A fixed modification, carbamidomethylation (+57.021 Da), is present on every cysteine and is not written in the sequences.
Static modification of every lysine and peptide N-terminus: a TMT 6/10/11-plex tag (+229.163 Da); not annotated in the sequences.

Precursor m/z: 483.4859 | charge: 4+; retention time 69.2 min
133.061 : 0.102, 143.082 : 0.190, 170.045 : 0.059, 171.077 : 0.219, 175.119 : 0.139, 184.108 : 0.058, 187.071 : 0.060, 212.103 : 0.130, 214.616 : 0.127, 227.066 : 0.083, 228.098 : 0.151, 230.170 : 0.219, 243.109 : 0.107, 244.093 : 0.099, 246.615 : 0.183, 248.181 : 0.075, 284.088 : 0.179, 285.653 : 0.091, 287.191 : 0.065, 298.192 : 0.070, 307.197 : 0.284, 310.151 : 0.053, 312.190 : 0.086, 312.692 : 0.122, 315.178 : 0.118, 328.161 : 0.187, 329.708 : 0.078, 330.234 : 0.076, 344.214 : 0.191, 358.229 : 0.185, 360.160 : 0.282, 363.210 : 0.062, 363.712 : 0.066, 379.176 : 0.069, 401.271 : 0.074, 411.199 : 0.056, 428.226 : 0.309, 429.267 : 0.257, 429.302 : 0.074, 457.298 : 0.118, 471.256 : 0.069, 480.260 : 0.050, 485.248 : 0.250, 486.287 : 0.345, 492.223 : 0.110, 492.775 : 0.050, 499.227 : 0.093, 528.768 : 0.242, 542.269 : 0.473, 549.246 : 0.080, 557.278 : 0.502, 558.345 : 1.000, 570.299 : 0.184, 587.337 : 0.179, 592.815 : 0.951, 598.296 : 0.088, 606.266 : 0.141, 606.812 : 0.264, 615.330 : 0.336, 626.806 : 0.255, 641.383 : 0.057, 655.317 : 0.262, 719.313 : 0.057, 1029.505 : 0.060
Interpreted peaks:
175.119	y(1)
214.616	y(4)-CH4SO++
228.098	internal P[Oxidation]GG
230.170	intact tag
246.615	y(4)++
287.191	b(1)
315.178	y(3)-CH4SO
328.161	y(7)-CH4SO++
330.234	a(2)
358.229	b(2)
360.160	y(7)++
379.176	y(3)
401.271	a(3)
428.226	y(4)-CH4SO
429.267	b(3)
471.256	b(8)++
485.248	y(5)-CH4SO
486.287	b(4)
492.223	y(4)
499.227	internal P[Oxidation]GRDG
528.768	b(9)++
542.269	y(6)-CH4SO
549.246	y(5)
557.278	b(10)++
587.337	a(5)
598.296	b(11)-NH3++
606.266	y(6)
606.812	b(11)++
615.330	b(5)
655.317	y(7)-CH4SO
719.313	y(7)
Best hit: GAAGEP[Oxidation]GRDGVP[Oxidation]GGP[Oxidation]GM[Oxidation]R, probability 0.70

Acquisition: Derived from Homo sapiens. Experimental condition: material: lung tissue; clinical group: never-smoker lung adenocarcinoma without EGFR or ALK alteration; extract: tryptic peptides, high-pH reversed-phase fraction, global proteome; fraction: 9. Enzymatic digestion was performed using trypsin. The measurements used Q Exactive as the mass spectrometer and HCD for fragmentation.